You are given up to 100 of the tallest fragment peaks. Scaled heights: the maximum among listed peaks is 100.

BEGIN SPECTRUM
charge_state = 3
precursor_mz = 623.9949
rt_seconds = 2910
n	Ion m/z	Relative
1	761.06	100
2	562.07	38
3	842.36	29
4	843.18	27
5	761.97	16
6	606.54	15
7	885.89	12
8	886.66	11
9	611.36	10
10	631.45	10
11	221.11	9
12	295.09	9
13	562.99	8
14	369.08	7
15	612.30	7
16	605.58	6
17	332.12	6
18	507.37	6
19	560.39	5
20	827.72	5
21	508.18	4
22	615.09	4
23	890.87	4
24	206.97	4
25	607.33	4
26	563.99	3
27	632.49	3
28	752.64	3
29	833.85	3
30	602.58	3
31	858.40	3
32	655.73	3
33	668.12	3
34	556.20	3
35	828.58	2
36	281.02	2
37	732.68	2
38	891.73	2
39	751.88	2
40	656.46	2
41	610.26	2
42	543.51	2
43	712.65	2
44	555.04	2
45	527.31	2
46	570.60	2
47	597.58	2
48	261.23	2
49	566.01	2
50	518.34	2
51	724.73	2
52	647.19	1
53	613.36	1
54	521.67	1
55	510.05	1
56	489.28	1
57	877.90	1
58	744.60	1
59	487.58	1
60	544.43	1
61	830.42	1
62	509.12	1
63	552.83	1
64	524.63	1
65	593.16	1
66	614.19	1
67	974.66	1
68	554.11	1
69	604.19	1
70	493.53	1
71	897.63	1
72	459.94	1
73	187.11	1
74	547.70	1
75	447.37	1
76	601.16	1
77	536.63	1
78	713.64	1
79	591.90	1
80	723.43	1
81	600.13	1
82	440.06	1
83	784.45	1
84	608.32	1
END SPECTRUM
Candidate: VSYPISHIN(+0.98)NIAAEVNK
Match confidence: medium
Other candidates: VSYPISHINN(+0.98)IAAEVNK [very low]
These differ only in where the modification sits.
Protein match: Phosphoenolpyruvate carboxykinase (ATP) (pckA, A0A1M6AEM9)
Position in protein: 328-344
Taxon: Butyrivibrio fibrisolvens
Identified fragments, taking the likeliest candidate:
562.07	y15+++
611.36	b11-H2O++
631.45	y6
632.49	y6 isotope
761.06	y14++
842.36	y15++
858.40	y8
885.89	y16++

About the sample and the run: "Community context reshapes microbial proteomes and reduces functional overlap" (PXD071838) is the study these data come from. Seven gut bacterial species were grown in YCFA medium with wheat straw fiber or fructose as single cultures, pairwise cultures and four-member consortia to test how community partners reshape each species' proteome. Cell pellets and culture supernatants were profiled by GeLC-MS/MS or fractionated shotgun proteomics. Digestion: trypsin. Precursor fragmentation: CID. Low-resolution MS/MS; allow 0.5 m/z on fragment masses.